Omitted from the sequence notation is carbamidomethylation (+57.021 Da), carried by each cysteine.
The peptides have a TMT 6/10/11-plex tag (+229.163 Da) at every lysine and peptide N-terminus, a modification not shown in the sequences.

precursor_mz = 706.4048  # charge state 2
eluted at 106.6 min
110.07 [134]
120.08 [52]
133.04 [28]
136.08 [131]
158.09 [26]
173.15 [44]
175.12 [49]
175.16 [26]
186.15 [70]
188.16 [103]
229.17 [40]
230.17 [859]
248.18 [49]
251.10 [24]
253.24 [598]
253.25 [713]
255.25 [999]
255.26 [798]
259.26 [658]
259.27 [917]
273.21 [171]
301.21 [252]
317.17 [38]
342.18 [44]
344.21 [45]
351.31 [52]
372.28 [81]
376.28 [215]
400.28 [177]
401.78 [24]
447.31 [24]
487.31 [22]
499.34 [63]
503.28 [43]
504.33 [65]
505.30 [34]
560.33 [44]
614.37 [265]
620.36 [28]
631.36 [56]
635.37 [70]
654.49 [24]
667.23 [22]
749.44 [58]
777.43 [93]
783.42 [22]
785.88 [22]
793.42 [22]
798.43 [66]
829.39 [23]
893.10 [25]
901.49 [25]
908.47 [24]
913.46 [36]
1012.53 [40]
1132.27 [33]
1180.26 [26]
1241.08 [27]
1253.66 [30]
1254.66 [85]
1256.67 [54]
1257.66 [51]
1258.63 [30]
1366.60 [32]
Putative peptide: AVVDYMQK
Estimated confidence: very high, 99%
Other possibilities: none close
Error: +0.3 ppm
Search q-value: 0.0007
Taxon: Mytilus galloprovincialis
Observed mass: 1410.795 Da
Order not shown by the fragments: none
Fragment annotation: cleaved tag = 230.17 | b4 = 614.37 | b1 = 301.21 | y1 = 376.28 | b2 = 400.28 | a1 = 273.21 | immonium Y = 136.08 | b5 = 777.43 | a2 = 372.28 | y3 = 635.37 | y4 = 798.43 | y2 = 504.33 | b3 = 499.34 | a5 = 749.44 | y6 = 1012.53 | y5 = 913.46 | b6 = 908.47 | y2-NH3 = 487.31

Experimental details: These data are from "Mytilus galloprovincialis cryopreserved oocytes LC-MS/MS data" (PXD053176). Sample: Mytilus galloprovincialis. Sample details: material: oocytes; multiplexed conditions: seawater control, DMSO 1.5 M, ethylene glycol 1.5 M, each cryoprotectant with flash freezing or monitored slow freezing; fraction: 5. Protease for the digest: trypsin. Instrument | LTQ Orbitrap Elite.